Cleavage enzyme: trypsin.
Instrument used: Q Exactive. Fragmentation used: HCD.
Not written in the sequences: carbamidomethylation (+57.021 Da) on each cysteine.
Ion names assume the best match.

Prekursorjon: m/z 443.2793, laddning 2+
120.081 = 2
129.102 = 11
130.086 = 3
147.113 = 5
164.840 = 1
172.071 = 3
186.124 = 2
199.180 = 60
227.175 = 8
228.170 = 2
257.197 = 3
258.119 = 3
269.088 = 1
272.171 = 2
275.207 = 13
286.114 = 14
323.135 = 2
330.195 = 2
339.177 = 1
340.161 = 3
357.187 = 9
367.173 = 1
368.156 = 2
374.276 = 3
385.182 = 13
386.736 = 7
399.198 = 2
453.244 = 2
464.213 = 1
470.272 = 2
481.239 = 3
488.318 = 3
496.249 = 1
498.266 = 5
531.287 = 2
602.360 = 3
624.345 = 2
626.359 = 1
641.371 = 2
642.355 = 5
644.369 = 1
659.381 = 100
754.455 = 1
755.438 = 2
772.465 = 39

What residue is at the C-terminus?
It is lysine (K).

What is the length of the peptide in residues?
Number of residues: 8.

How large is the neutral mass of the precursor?
A neutral mass of 884.544 Da follows from (m/z − 1.00728) × 2.

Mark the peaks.
147.11 (y1), 275.21 (y2), 374.28 (y3), 488.32 (y4), 602.36 (y5), 659.38 (y6), 330.20 (y6²⁺), 772.47 (y7), 386.74 (y7²⁺), 227.18 (b2), 129.10 (y1-H2O), 130.09 (y1-NH3), 257.20 (y2-H2O), 642.36 (y6-NH3), 755.44 (y7-NH3), 199.18 (a2), 172.07 (internal-GN), 228.17 (internal-VK), 286.11 (internal-GNN), 385.18 (internal-GNNV), 399.20 (internal-IGNN)

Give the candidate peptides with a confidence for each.
1) IIGNNVKK (99%)

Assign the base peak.
m/z 659.381 represents y6, namely the last 6 residues (GNNVKK), charge 1+.

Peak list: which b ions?
b2.

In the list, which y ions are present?
y1, y2, y3, y4, y5, y6 and y7.